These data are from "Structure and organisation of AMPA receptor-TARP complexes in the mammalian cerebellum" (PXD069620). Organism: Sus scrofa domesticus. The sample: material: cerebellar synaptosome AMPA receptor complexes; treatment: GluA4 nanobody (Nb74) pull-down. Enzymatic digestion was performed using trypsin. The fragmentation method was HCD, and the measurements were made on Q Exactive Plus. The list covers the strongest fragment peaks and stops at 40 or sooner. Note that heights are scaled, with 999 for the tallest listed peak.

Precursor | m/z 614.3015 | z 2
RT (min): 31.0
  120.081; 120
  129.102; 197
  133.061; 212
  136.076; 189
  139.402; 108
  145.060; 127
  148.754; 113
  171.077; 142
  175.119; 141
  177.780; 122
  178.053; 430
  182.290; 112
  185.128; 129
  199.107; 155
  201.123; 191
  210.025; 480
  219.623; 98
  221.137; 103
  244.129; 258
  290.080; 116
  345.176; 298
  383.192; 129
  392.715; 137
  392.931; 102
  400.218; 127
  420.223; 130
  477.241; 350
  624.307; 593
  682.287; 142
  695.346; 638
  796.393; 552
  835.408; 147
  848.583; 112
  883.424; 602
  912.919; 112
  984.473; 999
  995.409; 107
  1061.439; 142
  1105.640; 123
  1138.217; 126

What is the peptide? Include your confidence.
SGVTSTAFSTGGR
Match confidence: 0.99

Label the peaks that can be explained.
120.081 immonium F
145.060 b2
175.119 y1
201.123 int(VT)
244.129 b3
345.176 b4
477.241 y5
624.307 y6
695.346 y7
796.393 y8
883.424 y9
984.473 y10

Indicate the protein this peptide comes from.
Tenascin-R (TNR, A0A481CFE3), residues 1118 to 1130 (shared; other genes: 2).

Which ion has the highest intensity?
The ion observed at m/z 984.473 is y10. It represents the last 10 residues (TSTAFSTGGR), charge 1+.

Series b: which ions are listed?
b2, b3 and b4.

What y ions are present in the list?
y1, y5, y6, y7, y8, y9 and y10.